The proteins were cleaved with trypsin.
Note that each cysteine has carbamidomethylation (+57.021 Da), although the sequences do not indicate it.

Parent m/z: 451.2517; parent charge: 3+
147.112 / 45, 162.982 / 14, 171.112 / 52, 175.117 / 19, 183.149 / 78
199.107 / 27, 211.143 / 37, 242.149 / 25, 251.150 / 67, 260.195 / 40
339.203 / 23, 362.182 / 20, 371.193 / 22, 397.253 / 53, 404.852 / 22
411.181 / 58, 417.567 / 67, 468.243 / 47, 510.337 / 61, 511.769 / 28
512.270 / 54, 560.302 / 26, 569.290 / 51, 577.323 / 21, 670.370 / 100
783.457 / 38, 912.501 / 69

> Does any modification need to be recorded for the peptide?
No reportable modification.

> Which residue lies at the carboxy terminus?
Residue: lysine (K).

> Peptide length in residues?
11 amino acid residues.

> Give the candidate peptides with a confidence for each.
TPLQELCLHIK (99%)

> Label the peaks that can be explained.
147.112 [y1] | 171.112 [a2] | 183.149 [int. PL-CO] | 199.107 [b2] | 211.143 [int. PL] | 242.149 [int. LQ] | 251.150 [int. LH] | 260.195 [y2] | 339.203 [int. PLQ] | 371.193 [int. LQE] | 397.253 [y3] | 411.181 [int. CLH] | 417.567 [y10+++] | 468.243 [int. PLQE] | 510.337 [y4] | 511.769 [y8-H2O++] | 512.270 [y8-NH3++] | 569.290 [b5] | 577.323 [y9++] | 670.370 [y5] | 783.457 [y6] | 912.501 [y7]